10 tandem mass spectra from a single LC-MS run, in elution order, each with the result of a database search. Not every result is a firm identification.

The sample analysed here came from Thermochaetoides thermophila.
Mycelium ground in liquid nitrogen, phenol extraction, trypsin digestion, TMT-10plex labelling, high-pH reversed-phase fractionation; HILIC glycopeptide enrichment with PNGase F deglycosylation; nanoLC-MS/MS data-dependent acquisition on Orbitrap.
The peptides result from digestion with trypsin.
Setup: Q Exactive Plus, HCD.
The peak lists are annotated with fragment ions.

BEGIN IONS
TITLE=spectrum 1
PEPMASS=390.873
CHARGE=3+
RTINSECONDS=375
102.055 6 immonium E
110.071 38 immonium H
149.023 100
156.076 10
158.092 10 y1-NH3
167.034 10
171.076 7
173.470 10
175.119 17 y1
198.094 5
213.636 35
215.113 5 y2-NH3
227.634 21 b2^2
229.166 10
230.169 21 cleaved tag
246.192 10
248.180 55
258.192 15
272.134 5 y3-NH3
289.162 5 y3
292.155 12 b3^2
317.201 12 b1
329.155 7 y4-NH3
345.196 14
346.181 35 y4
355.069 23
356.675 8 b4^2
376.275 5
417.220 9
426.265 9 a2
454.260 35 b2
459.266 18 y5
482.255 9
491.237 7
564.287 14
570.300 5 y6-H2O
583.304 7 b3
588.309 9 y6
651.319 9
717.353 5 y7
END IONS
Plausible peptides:
#1 [+229.1629]-SHEELGGGR, near certain, 99%
Protein: methylcrotonoyl-CoA carboxylase (CTHT_0013320, G0S1E6)

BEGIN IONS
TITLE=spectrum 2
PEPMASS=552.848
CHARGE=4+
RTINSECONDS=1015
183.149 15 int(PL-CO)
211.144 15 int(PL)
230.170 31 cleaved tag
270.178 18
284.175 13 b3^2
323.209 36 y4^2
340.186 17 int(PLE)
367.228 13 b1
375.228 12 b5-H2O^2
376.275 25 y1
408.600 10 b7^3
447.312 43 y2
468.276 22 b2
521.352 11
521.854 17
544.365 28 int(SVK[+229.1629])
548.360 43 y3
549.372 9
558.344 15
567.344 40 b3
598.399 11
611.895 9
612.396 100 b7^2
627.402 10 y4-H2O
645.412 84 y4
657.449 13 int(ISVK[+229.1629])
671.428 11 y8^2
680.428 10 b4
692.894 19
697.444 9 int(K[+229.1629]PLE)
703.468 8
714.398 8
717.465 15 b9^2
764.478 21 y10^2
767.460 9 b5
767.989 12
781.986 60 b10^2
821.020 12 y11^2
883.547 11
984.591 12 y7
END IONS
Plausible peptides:
#1 [+229.1629]-HTVISVK[+229.1629]PLEPTAK[+229.1629] at M+1, near certain, 99%
Protein: NADPH--cytochrome P450 reductase (cprA, G0S5R5)

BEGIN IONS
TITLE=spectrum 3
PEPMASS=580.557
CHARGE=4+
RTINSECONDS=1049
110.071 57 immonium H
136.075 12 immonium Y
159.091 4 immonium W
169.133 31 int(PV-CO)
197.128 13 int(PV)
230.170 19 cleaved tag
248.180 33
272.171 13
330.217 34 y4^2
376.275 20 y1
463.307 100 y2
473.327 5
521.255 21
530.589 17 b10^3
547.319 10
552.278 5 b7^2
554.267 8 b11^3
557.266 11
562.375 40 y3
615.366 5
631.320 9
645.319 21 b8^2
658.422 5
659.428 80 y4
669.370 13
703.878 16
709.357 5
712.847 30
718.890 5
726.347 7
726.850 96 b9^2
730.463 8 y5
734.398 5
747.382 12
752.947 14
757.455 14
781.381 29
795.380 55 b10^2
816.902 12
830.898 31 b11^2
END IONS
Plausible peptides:
#1 [+229.1629]-DRLD[+57.0215]TESWYHAPVSK[+229.1629], long shot, 25%
#2 [+229.1629]-D[+57.0215]RLDTESWYHAPVSK[+229.1629], long shot, 25%
#3 [+229.1629]-DRLDTE[+57.0215]SWYHAPVSK[+229.1629], long shot, 25%

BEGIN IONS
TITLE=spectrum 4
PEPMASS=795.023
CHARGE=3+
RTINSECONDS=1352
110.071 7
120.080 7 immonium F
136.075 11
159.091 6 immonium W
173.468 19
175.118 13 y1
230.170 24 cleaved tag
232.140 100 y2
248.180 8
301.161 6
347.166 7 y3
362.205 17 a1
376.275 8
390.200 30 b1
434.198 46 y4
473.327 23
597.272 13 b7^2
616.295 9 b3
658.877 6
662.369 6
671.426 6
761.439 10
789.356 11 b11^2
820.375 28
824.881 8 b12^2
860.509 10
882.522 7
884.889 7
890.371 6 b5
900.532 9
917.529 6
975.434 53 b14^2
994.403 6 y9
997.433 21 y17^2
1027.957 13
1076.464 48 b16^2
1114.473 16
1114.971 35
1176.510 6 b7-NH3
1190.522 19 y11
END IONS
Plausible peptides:
#1 [+229.1629]-C[+57.0215]PENC[+57.0215]FRPVGMAWDSN[+0.9840]GR, near certain, 99%
Protein: Pyrroloquinoline quinone-dependent pyranose dehydrogenase beta-propeller domain-containing protein (CTHT_0064430, G0SEP0)

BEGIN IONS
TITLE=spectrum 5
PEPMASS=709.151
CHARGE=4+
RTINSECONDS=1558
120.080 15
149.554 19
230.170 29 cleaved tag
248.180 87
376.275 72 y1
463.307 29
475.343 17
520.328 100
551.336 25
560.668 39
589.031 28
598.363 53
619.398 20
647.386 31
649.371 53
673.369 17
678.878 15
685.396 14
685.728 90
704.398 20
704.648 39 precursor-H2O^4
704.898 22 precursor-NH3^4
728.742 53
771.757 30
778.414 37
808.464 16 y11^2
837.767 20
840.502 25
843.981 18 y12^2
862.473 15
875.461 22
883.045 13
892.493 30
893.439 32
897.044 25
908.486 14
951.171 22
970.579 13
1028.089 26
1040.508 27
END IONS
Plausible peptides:
#1 [+229.1629]-AWVLVN[+0.9840]PHAGPGGADK[+229.1629]IWEK[+229.1629], long shot, 35%
#2 [+229.1629]-GRAFFAHALQGMK[+229.1629]PHHAAAK[+229.1629], long shot, 5%

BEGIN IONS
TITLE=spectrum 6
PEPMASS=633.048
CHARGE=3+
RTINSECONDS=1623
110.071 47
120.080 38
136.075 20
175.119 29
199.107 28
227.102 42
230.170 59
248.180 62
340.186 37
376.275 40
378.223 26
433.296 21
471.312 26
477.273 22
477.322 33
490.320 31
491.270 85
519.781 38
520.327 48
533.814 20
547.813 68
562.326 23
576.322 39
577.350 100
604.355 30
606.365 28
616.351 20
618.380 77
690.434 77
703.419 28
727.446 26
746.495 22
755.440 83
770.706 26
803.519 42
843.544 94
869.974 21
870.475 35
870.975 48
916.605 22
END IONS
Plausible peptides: no reliable match

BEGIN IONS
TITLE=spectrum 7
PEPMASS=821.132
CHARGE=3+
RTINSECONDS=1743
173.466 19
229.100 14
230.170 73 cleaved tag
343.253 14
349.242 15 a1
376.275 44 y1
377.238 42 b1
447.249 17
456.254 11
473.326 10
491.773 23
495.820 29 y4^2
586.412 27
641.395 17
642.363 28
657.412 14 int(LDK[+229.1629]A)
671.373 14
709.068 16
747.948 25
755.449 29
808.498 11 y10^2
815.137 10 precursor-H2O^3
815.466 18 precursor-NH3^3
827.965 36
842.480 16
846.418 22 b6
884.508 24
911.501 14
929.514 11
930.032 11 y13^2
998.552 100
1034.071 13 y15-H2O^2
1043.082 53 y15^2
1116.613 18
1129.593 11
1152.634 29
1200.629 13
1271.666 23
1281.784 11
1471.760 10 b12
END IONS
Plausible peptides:
#1 [+229.1629]-FPEGADINAVLDK[+229.1629]AE[+57.0215]K[+229.1629], toss-up, 40%

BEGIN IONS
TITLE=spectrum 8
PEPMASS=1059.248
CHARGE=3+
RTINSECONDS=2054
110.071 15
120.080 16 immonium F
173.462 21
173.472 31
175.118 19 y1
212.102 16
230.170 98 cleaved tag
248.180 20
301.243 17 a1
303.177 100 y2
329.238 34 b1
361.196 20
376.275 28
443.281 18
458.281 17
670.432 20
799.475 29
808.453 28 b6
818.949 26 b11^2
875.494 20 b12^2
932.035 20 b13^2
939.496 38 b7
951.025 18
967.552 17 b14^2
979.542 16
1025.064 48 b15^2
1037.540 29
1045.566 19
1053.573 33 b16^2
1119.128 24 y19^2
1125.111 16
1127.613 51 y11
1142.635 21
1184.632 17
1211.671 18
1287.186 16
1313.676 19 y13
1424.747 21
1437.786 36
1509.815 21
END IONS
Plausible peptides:
#1 [+229.1629]-VAGFGFMPGK[+229.1629]E[+57.0215]ILADGAANLGLLDQR, toss-up, 40%

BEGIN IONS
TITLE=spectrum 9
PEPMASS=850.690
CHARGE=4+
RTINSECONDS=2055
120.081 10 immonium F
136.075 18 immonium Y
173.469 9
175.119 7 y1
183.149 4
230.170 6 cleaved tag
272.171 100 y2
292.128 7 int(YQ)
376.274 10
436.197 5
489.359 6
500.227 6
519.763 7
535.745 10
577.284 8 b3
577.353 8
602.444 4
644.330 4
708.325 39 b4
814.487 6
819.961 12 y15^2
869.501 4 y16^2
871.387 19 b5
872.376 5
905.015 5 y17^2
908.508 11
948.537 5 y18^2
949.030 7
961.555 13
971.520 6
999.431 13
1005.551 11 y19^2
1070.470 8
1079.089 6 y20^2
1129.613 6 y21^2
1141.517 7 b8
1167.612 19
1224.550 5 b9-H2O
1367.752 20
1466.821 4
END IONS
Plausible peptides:
#1 [+229.1629]-ESMMYQAATFNSAVPTTVGLLAETIRDPR at M+1, near certain, 99%
Protein: Mitochondrial-processing peptidase subunit alpha (CTHT_0026780, G0S6M9)

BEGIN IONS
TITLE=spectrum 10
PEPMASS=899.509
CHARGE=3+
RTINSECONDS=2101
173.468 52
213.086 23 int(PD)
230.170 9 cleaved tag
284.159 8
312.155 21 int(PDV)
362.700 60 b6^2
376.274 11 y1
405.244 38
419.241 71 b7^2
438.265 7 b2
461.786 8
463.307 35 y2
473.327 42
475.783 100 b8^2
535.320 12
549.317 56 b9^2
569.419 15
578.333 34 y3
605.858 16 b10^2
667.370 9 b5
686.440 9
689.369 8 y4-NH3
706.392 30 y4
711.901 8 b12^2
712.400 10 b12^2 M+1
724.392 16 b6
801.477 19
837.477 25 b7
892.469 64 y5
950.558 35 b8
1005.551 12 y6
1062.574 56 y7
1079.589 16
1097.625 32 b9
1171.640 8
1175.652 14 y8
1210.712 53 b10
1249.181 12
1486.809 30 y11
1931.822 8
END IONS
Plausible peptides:
#1 [+229.1629]-AHTGAGILFLPDVIGIWQN[+0.9840]SK[+229.1629], near certain, 99%
Protein: Putative cytoplasm protein (CTHT_0039900, G0S8P8)